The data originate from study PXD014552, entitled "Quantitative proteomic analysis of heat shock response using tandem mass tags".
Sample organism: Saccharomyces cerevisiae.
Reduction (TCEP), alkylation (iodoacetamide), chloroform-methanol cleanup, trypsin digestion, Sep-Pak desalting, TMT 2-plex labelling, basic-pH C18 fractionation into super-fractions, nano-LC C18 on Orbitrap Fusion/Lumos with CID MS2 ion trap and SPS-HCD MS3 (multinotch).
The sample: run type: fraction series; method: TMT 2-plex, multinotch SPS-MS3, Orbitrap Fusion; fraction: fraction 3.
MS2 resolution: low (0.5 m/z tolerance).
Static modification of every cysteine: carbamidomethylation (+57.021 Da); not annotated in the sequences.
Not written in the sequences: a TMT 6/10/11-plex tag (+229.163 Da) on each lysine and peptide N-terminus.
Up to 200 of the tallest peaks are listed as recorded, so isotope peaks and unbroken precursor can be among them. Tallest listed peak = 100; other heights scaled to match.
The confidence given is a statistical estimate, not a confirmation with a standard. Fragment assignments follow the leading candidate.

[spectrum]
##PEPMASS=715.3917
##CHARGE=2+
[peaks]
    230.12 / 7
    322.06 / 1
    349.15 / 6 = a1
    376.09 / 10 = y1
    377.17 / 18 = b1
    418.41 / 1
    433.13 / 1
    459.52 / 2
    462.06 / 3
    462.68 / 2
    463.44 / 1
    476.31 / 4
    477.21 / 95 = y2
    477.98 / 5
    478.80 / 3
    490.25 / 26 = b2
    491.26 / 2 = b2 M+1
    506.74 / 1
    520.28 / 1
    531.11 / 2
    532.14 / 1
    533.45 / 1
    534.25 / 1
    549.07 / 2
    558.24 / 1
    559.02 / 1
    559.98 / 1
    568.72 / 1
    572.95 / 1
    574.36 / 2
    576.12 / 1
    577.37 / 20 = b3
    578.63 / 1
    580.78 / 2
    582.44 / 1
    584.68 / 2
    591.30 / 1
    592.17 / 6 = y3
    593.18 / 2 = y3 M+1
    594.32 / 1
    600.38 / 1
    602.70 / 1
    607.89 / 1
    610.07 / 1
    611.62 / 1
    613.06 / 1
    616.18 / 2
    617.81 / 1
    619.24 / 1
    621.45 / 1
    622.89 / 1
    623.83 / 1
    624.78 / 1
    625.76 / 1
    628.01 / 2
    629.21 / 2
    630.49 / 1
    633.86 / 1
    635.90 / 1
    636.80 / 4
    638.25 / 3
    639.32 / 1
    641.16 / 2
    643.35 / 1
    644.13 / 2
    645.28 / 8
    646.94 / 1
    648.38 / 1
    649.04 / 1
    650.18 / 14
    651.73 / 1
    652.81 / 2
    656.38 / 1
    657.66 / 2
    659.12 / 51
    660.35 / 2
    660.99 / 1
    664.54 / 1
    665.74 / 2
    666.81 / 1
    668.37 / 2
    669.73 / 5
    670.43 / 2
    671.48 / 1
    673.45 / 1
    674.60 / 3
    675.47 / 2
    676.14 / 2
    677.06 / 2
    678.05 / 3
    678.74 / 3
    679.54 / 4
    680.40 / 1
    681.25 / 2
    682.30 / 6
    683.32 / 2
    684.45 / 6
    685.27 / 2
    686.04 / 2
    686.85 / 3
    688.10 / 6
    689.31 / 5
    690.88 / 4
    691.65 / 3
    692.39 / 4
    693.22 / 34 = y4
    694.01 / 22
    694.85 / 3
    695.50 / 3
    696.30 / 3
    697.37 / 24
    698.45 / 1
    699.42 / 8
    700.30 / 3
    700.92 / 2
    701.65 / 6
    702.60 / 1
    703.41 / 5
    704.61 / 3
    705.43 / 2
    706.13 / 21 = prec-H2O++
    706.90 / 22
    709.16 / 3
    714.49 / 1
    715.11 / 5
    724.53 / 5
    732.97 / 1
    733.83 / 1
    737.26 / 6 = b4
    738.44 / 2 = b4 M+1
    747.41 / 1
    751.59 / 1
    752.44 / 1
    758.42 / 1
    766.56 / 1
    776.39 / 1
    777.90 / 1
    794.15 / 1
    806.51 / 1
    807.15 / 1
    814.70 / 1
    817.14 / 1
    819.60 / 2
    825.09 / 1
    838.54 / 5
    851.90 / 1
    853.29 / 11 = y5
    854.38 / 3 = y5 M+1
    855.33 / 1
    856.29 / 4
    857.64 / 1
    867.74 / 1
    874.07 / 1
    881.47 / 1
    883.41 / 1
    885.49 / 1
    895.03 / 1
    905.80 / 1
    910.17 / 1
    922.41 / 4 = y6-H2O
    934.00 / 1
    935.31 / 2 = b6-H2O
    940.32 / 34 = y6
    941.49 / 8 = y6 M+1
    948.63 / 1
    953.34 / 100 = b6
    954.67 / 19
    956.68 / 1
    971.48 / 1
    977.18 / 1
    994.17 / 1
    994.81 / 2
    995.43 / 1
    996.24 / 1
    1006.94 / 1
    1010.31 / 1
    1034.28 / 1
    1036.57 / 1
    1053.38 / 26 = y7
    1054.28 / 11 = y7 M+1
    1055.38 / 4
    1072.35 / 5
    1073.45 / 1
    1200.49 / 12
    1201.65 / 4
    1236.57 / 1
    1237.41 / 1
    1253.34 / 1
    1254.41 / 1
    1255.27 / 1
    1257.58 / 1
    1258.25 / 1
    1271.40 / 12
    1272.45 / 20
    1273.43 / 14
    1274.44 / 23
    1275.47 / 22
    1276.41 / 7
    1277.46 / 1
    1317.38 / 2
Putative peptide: FLSCTDTK [99%]
Mods: only the fixed ones; Formula: C57[13C]8H106N12[15N]2O19S; Share of listed intensity explained: 43%; Protein's organism: Saccharomyces cerevisiae; Measured neutral mass: 1428.769 Da; Order not shown by the fragments: none